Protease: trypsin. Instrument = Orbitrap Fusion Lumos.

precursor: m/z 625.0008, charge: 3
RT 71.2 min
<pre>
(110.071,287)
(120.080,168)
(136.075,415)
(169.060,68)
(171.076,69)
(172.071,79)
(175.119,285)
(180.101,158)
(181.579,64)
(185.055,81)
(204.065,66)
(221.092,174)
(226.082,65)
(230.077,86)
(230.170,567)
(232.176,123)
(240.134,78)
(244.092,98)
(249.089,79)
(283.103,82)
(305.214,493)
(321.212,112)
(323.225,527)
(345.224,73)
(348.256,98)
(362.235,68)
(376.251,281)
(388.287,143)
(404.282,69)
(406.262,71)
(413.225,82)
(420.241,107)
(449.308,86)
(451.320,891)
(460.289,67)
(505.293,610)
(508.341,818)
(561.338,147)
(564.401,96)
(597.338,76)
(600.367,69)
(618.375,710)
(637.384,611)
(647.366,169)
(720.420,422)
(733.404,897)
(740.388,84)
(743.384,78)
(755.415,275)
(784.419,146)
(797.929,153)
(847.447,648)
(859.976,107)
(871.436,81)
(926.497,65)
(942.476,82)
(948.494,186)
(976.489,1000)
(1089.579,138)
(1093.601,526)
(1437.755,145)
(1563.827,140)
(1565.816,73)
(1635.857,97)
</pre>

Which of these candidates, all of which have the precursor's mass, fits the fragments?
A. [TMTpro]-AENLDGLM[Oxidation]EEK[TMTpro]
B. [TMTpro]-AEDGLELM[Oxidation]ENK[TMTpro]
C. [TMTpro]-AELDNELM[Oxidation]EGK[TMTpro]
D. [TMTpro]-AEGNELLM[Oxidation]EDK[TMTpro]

C, sequence [TMTpro]-AELDNELM[Oxidation]EGK[TMTpro].

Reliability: almost certain
Ions assigned: b6 (976.489), b4 (733.404), y1 (451.320), y2 (508.341), b3 (618.375), b5 (847.447), y3 (637.384), b2 (505.293), tag ion (305.214), y4-CH4SO (720.420), b1 (376.251), a6 (948.494), y4 (784.419), b7 (1089.579), a1 (348.256), int. NE (244.092), int. DN (230.077), b3-H2O (600.367), int. NE-H2O (226.082)